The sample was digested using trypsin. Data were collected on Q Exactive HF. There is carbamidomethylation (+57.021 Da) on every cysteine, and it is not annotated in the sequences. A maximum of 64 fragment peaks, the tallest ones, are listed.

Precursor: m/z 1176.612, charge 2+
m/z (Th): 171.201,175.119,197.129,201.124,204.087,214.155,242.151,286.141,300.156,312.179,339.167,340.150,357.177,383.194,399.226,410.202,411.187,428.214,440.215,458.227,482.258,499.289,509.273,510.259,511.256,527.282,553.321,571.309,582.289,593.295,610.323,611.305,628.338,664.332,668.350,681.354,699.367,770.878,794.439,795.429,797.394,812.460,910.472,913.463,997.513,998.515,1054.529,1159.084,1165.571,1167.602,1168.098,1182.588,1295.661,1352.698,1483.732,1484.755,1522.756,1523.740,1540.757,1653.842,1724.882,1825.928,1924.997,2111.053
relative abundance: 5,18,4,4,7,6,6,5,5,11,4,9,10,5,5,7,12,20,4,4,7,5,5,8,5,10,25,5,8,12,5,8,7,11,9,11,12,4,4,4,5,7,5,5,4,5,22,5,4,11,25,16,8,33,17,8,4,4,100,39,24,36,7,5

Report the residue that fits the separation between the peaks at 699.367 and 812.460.
Here the gap is 113.093, a match for leucine or isoleucine (L/I) with its residue mass of 113.084.

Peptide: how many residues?
22 residues long.

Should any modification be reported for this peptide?
No, none to report.

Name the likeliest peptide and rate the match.
QLDAVTAIGMGLQGSLEDQLHR (99%)

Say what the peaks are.
y1 175.119 | int. VT 201.124 | a2 214.155 | b2 242.151 | int. DAV 286.141 | int. LDA 300.156 | y2 312.179 | b3-H2O 339.167 | b3-NH3 340.150 | b3 357.177 | int. LDAV 399.226 | b4-H2O 410.202 | b4-NH3 411.187 | b4 428.214 | a5 499.289 | b5-H2O 509.273 | b5-NH3 510.259 | b5 527.282 | y4 553.321 | b6-H2O 610.323 | b6-NH3 611.305 | b6 628.338 | y5 668.350 | b7-H2O 681.354 | b7 699.367 | y14²⁺ 770.878 | b8-H2O 794.439 | b8-NH3 795.429 | y6 797.394 | b8 812.460 | y7 910.472 | y17²⁺ 913.463 | y8 997.513 | y19²⁺ 998.515 | y9 1054.529 | y10-NH3 1165.571 | prec-H2O²⁺ 1167.602 | prec-NH3²⁺ 1168.098 | y10 1182.588 | y11 1295.661 | y12 1352.698 | y13 1483.732 | y14-H2O 1522.756 | y14-NH3 1523.740 | y14 1540.757 | y15 1653.842 | y16 1724.882 | y17 1825.928 | y18 1924.997 | y20 2111.053

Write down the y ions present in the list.
y1, y2, y4, y5, y6, y7, y8, y9, y10, y11, y12, y13, y14, y15, y16, y17, y18, y19 and y20.

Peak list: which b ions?
b2, b3, b4, b5, b6, b7 and b8.